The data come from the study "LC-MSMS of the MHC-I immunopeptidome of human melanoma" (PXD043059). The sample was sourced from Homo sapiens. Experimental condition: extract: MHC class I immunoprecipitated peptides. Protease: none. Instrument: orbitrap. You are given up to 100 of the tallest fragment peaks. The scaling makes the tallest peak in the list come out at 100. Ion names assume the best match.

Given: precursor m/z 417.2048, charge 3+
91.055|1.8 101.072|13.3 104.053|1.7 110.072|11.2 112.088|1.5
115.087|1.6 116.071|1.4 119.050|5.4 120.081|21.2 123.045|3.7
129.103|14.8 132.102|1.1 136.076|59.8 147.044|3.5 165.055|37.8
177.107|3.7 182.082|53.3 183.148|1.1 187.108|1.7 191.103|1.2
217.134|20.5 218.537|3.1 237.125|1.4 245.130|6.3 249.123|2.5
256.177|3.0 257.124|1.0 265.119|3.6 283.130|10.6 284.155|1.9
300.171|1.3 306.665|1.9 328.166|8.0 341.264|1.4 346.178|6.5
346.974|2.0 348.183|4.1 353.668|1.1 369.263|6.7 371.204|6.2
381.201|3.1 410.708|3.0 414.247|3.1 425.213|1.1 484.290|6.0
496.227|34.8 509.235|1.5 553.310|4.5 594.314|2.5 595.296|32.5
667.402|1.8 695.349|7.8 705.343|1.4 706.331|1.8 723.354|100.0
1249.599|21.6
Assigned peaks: [(182.082, "y1 +Y"), (283.130, "y2 +T"), (381.201, "b3 +RSH"), (191.103, "b3(2+)"), (496.227, "b4 +D"), (595.296, "b5 +V"), (723.354, "b6 +Q"), (410.708, "b7(2+) +P"), (265.119, "y2-H2O"), (705.343, "b6-H2O"), (706.331, "b6-NH3"), (353.668, "b6-NH3(2+)"), (1249.599, "parent"), (217.134, "internal PF-CO"), (245.130, "internal PF"), (249.123, "internal FT"), (328.166, "internal PFT-H2O"), (346.178, "internal PFT"), (101.072, "immonium Q"), (110.072, "immonium H"), (112.088, "immonium R-NH3"), (120.081, "immonium F"), (136.076, "immonium Y")]
Proposed sequence: RSHDVQPFTY
Confidence: 0.99
Precursor error: +3.1 ppm | Share of listed intensity explained: 75% | Source protein: Nuclear factor of activated T-cells 5 (NFAT5, O94916) | Species: Homo sapiens